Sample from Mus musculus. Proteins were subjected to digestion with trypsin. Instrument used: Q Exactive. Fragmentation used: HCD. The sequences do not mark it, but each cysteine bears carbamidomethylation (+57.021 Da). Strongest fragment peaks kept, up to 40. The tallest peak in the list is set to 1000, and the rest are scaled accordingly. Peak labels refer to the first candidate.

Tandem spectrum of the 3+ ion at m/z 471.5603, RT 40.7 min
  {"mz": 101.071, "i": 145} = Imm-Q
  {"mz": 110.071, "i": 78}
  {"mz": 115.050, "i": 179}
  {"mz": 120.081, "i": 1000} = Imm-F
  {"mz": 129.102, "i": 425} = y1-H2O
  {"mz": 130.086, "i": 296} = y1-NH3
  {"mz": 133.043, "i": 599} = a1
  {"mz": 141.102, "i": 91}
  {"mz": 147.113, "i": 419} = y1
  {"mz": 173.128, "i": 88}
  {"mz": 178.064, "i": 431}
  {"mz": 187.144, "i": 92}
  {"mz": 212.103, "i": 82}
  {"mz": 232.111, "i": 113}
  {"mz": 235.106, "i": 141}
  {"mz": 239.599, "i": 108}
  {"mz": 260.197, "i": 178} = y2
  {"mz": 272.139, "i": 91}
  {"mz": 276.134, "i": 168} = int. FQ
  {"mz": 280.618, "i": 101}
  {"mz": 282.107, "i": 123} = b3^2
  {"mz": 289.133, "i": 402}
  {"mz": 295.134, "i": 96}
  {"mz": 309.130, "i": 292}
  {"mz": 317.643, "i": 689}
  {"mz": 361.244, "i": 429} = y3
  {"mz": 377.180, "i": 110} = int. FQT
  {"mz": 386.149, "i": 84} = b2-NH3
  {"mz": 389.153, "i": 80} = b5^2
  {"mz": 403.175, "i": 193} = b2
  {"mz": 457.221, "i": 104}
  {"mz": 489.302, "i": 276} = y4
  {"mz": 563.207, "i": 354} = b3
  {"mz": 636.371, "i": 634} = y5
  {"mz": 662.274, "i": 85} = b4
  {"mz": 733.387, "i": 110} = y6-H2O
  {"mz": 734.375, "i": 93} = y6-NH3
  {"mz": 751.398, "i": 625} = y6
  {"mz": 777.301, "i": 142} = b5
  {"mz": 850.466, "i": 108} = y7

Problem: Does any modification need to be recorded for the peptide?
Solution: Yes, it is modified: a diglycine remnant of ubiquitin on K2.

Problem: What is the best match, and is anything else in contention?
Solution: CK(gg)CVDFQTLK - 0.99

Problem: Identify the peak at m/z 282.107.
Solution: It is b3^2 at m/z 282.107: the first 3 residues (CKC), charge 2+.

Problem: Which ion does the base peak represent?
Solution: The identity of the m/z 120.081 peak is Imm-F: the immonium ion of phenylalanine.

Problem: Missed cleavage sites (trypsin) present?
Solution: None.

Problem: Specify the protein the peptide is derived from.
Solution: DNA replication licensing factor MCM5 (Mcm5, P49718), residues 219 to 228.